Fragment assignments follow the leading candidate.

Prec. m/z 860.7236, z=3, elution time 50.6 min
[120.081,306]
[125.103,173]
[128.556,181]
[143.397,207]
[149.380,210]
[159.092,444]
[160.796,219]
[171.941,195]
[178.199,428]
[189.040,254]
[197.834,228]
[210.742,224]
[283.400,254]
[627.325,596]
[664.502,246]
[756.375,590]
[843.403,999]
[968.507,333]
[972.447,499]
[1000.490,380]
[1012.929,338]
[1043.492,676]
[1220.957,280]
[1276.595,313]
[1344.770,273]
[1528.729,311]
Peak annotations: 756.375 (y(6)), 843.403 (y(7) +S), 972.447 (y(8) +E), 1043.492 (y(9) +A), 627.325 (b(6)), 1000.490 (b(9) +PFE), 1276.595 (b(11) +FE), 120.081 (immonium F)
Interpretation: FAHGITPFEFENM(ox)AESTGM(ox)YLR - 90%
Mods: oxidation on M13 and oxidation on M19 | Theoretical neutral mass: 2579.1461 Da | Mass error: +1.1 ppm | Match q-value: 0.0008 | Measured neutral mass: 2579.149 Da

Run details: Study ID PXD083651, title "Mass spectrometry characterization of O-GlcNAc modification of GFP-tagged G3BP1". The study's record names Homo sapiens and Rattus norvegicus. Conditions of this sample: strain: H9c2; material: cardiomyoblast cells, GFP-Trap eluate gel band; genotype: overexpression of human EGFP-G3BP1 (adenovirus); dose: MOI 50; time: 24 h after transduction; medium: DMEM with 10% fetal bovine serum; extract: GFP-Trap pull-down, in-gel trypsin digest; fraction: gel bands a-b (~79 kDa doublet). The digesting enzyme was trypsin. Instrument = Orbitrap Fusion Lumos; fragmentation = HCD.